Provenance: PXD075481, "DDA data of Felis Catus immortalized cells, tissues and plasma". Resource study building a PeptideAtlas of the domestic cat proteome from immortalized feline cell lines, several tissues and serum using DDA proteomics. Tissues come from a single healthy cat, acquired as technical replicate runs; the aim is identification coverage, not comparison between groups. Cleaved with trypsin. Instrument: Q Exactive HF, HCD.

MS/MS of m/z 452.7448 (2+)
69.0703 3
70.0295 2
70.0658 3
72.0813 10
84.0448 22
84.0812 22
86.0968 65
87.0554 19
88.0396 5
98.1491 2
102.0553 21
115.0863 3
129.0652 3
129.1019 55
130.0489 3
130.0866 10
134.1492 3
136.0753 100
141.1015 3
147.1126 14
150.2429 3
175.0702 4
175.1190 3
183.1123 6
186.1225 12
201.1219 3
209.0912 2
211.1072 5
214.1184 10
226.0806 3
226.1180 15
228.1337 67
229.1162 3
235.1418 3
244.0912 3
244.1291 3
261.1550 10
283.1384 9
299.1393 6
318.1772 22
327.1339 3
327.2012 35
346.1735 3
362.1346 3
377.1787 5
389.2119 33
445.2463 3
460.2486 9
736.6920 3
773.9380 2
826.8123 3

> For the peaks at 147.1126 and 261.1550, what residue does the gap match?
Difference 114.0424, in line with asparagine (N) (residue mass 114.0429).

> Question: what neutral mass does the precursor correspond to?
Neutral mass: 903.475 Da; formula: (m/z − 1.00728) × 2.

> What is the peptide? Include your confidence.
TMIVAQNK, almost certain

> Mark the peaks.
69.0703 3 none
70.0295 2 none
70.0658 3 none
72.0813 10 V immonium
84.0448 22 Q-NH3 immonium
84.0812 22 K-NH3 immonium
86.0968 65 L/I immonium
87.0554 19 N immonium
88.0396 5 none
98.1491 2 none
102.0553 21 none
115.0863 3 none
129.0652 3 none
129.1019 55 y1-H2O
130.0489 3 none
130.0866 10 y1-NH3
134.1492 3 none
136.0753 100 none
141.1015 3 none
147.1126 14 y1
150.2429 3 none
175.0702 4 none
175.1190 3 none
183.1123 6 none
186.1225 12 none
201.1219 3 none
209.0912 2 none
211.1072 5 none
214.1184 10 none
226.0806 3 none
226.1180 15 none
228.1337 67 none
229.1162 3 none
235.1418 3 none
244.0912 3 none
244.1291 3 y2-NH3
261.1550 10 y2
283.1384 9 none
299.1393 6 none
318.1772 22 none
327.1339 3 none
327.2012 35 none
346.1735 3 b3
362.1346 3 none
377.1787 5 none
389.2119 33 y3
445.2463 3 b4
460.2486 9 y4
736.6920 3 none
773.9380 2 none
826.8123 3 none

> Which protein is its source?
Lymphoid-restricted membrane protein (IRAG2, A0ABI7XS22), residues 452 to 459.

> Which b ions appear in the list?
b3 and b4.

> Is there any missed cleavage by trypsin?
The peptide contains none.

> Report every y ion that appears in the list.
y1, y2, y3 and y4.